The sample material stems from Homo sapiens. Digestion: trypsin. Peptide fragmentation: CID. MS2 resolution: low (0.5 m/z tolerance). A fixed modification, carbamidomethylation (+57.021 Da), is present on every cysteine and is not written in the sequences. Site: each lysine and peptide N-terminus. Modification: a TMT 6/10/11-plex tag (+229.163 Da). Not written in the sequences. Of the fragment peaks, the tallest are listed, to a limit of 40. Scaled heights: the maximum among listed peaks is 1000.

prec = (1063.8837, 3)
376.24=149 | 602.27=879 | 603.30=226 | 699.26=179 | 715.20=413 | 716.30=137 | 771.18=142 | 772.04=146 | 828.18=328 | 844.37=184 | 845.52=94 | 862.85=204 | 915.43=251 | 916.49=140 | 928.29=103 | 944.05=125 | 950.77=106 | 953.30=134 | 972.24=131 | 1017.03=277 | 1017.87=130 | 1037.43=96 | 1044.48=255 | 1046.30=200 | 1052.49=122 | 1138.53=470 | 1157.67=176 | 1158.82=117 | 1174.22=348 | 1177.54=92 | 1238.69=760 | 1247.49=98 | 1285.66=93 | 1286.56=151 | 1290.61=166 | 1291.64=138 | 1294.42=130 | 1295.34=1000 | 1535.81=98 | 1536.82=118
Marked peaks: 376.24 is y1 +K | 602.27 is y3 +PE | 715.20 is y4 +L | 844.37 is y5 +E | 915.43 is y6 +A | 1044.48 is y7 +E | 1157.67 is y8 +L | 1285.66 is y9 +Q | 1535.81 is y11 +SY | 950.77 is y14(2+) +HNL | 1177.54 is b8 | 1290.61 is b9 +L | 771.18 is b11(2+) +HN | 828.18 is b12(2+) +L | 953.30 is b14(2+) +SY | 1017.03 is b15(2+) +Q | 1138.53 is b17(2+) +LE | 1294.42 is b20(2+) +AEL | 1046.30 is b7-H2O | 944.05 is b14-H2O(2+) | 862.85 is b13-NH3(2+) or b13-H2O(2+) | 603.30 is y3 isotope | 716.30 is y4 isotope | 845.52 is y5 isotope | 916.49 is y6 isotope | 1158.82 is y8 isotope | 1291.64 is b9 isotope
Candidate: ATENCVCILHNLSYQLEAELPEK - confident, 99%
Formula: C133[13C]8H227N33[15N]2O44S2
Precursor mass error: +1.3 ppm
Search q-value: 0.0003
Protein match: Plakophilin-2 (PKP2, Q99959)
Protein's organism: Homo sapiens
Observed mass: 3188.629 Da
Order not fixed by the main ion series: A1-I8, H10-N11, S13-Y14, P21-E22